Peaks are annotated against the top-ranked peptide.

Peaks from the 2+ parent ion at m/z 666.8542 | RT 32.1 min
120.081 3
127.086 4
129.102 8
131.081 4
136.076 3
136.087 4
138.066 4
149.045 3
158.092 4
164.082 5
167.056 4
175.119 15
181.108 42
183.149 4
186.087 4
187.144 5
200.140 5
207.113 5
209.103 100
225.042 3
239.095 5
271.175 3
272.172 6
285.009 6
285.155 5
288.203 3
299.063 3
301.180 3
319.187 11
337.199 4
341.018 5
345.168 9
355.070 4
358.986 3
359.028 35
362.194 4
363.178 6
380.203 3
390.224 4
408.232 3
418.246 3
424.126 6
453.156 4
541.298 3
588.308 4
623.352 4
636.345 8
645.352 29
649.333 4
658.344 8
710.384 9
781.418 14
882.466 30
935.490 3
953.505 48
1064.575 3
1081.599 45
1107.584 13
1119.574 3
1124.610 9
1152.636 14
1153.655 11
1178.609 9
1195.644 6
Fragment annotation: 175.12 (y1), 288.20 (y2), 623.35 (y5), 710.38 (y6), 781.42 (y7), 882.47 (y8), 953.51 (y9), 1124.61 (y10), 1195.64 (y11), 209.10 (b2), 380.20 (b3), 158.09 (y1-NH3), 271.18 (y2-NH3), 418.25 (y3-NH3), 935.49 (y9-H2O), 1107.58 (y10-NH3), 1178.61 (y11-NH3), 362.19 (b3-H2O), 363.18 (b3-NH3), 181.11 (a2), 658.34 (prec-NH3++), 120.08 (immonium F)
Candidate: HAK(carb)ATASSTFLR
ID confidence: highly likely, 90%
Chemical formula: C57H93N19O18; Theoretical neutral mass: 1331.6946 Da; Matched intensity: 53%; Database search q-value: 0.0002; From protein: RCR-type E3 ubiquitin transferase (PTSG_11546, F2TVK2); Position in protein: 575-586; Observed mass: 1331.694 Da; Order taken from the database: S8-F10

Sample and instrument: Proteins were subjected to digestion with trypsin.